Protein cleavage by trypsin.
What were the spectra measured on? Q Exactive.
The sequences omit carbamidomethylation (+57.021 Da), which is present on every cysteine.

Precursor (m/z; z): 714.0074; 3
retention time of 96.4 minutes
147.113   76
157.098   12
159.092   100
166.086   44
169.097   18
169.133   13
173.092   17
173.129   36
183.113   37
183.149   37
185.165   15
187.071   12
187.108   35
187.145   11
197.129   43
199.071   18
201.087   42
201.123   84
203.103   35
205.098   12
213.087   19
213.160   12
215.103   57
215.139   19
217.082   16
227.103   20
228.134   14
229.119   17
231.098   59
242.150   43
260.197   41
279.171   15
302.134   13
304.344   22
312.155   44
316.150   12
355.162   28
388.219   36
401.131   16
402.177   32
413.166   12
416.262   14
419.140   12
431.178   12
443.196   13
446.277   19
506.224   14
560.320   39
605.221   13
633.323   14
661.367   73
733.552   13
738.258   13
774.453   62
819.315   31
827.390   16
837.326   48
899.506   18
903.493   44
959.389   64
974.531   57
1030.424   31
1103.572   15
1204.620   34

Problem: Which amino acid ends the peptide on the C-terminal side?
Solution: Residue: lysine (K).

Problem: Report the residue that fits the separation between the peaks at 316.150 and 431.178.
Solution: The residue mass of aspartate (D) is 115.027, which matches the gap of 115.028.

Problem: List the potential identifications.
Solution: VDTDSDGFVTEAELTNWIK, probability 99%

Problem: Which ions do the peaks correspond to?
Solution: y1 at 147.113, immonium W at 159.092, internal EA-CO at 173.092, internal VT-CO at 173.129, internal VT-H2O at 183.113, a2 at 187.108, internal LT-CO at 187.145, internal LT-H2O at 197.129, internal DT-H2O at 199.071, internal EA at 201.087, internal VT at 201.123, internal TE-CO at 203.103, internal GF at 205.098, internal TE-H2O at 213.087, b2 at 215.103, internal LT at 215.139, internal DT at 217.082, internal TE at 231.098, y2 at 260.197, internal TEA at 302.134, b3 at 316.150, internal TNW at 402.177, b4-H2O at 413.166, internal DTDS at 419.140, b4 at 431.178, y3 at 446.277, y4 at 560.320, y5 at 661.367, y6 at 774.453, b8-H2O at 819.315, b8 at 837.326, y7 at 903.493, y8 at 974.531, y9 at 1103.572, y10 at 1204.620

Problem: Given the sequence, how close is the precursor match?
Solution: The expected m/z is 714.0075, making the error -0.2 ppm.